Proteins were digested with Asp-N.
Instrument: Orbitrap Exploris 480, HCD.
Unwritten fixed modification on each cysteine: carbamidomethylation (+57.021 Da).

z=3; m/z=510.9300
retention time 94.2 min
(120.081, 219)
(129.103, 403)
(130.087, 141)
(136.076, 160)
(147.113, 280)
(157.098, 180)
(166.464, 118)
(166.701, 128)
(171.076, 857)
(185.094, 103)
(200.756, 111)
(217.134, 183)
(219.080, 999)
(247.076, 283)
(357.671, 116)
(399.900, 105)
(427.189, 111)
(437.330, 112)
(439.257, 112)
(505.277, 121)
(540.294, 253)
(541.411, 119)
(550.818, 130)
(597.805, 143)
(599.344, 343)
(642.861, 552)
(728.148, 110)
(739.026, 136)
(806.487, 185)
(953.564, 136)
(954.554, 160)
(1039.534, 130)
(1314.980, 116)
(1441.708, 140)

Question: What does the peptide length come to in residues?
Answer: The peptide has 12 residues.

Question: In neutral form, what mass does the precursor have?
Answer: 1529.768 Da; that is (m/z − 1.00728) times 3.

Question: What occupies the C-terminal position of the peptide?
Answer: K, lysine.

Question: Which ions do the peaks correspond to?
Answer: 120.081 -> imm F, 129.103 -> y1-H2O+, 130.087 -> y1-NH3+, 136.076 -> imm Y, 147.113 -> y1+, 157.098 -> int SP-CO, 185.094 -> int SP, 219.080 -> a2+, 247.076 -> b2+, 399.900 -> y9+++, 550.818 -> y8++, 599.344 -> y9++, 642.861 -> y10++, 806.487 -> y6+, 953.564 -> y7+

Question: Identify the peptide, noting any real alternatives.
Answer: DMSPFFLRQYVK (0.99)